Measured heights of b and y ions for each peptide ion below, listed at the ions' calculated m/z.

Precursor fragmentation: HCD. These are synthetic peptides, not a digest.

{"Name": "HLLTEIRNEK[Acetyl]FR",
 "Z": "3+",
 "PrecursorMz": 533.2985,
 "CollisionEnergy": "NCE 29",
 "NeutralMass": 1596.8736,
 "Mz": [175.119,251.150,364.234,492.293,502.785,567.307,594.325,617.831,638.854,674.373,730.915,735.378],
 "RelativeIntensity": [20,210,10,20,290,20,50,140,10,999,649,20],
 "ion": ["y1","b2","b3","y3","y7++","y8++","b5","y9++","b10++","y10++","y11++","y5"]}

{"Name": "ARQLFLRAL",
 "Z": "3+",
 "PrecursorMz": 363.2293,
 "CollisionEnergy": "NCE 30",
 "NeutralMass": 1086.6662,
 "Mz": [132.102,178.606,203.139,228.146,310.200,356.204,359.240,443.275,469.288,472.324,508.822,616.357,619.393,732.477],
 "RelativeIntensity": [20,20,20,200,10,569,290,40,470,999,20,60,420,10],
 "ion": ["y1","b3++","y2","b2","y5++","b3","y3","b7++","b4","y4","y8++","b5","y5","y6"]}

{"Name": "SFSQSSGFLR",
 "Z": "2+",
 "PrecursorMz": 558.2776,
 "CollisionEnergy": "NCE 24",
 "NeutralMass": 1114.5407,
 "Mz": [175.119,235.108,288.203,322.140,397.711,435.271,441.227,450.198,492.293,514.762,537.230,579.325,666.357,794.416,881.448],
 "RelativeIntensity": [70,649,60,140,50,30,340,50,160,70,60,290,729,250,999],
 "ion": ["y1","b2","y2","b3","y7++","y3","y8++","b4","y4","y9++","b5","y5","y6","y7","y8"]}

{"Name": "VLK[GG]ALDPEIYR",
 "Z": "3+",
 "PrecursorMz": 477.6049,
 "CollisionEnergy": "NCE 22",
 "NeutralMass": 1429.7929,
 "Mz": [175.119,213.160,320.213,338.182,339.184,377.727,396.698,426.253,451.266,455.298,490.774,526.335,580.309,609.828,639.419,666.370,677.362,754.446,792.389,905.473,980.541],
 "RelativeIntensity": [10,110,20,80,999,150,90,20,170,50,20,40,90,420,60,90,370,220,60,20,20],
 "ion": ["y1","b2","b5++","y2","y5++","b6++","y6++","b7++","y3","b3","b8++","b4","y4","y9++","b5","y10++","y5","b6","y6","y7","b8"]}

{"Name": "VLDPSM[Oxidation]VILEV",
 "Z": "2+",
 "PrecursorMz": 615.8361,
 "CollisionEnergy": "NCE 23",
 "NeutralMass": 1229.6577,
 "Mz": [118.086,247.129,360.213,758.375,871.459,984.543,1113.586],
 "RelativeIntensity": [320,370,160,460,999,719,470],
 "ion": ["y1","y2","y3","b7","b8","b9","b10"]}